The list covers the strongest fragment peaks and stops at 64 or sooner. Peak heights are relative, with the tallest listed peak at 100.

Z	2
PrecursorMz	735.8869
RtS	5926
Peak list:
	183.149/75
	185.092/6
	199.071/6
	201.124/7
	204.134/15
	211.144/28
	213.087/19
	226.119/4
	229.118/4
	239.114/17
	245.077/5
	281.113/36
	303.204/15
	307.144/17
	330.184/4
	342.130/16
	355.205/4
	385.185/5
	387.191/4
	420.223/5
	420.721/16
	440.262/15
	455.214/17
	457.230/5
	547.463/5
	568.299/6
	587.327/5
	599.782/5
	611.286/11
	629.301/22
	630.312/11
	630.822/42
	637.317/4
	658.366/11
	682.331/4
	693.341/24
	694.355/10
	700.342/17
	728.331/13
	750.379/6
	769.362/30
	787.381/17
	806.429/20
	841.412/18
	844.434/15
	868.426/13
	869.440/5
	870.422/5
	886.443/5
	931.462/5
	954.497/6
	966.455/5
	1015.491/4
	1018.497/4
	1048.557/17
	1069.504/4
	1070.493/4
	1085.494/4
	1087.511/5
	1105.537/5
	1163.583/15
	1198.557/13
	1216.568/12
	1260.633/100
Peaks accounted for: 183.149 (a2) | 211.144 (b2) | 307.144 (y2) | 342.130 (PDE internal) | 420.223 (y3) | 455.214 (IPDE internal) | 568.299 (PDELL internal) | 630.822 (y10++) | 693.341 (y5) | 728.331 (PDELLC[Carbamidomethyl] internal) | 806.429 (y6) | 1048.557 (y8) | 1163.583 (y9) | 1260.633 (y10)
Assignment: PIPDELLC[Carbamidomethyl]LIC[Carbamidomethyl]K 0.99
Molecular formula: C65H111N15O19S2 | Calculated monoisotopic mass: 1469.7622 Da | Explained intensity: 45% | Taxon: Homo sapiens

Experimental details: Sampled organism(s): Homo sapiens. Sample conditions: material: colorectal cancer cell line; extract: HAMMOC phosphopeptide enrichment (TiO2); strain: HT29. Fragmentation type: HCD.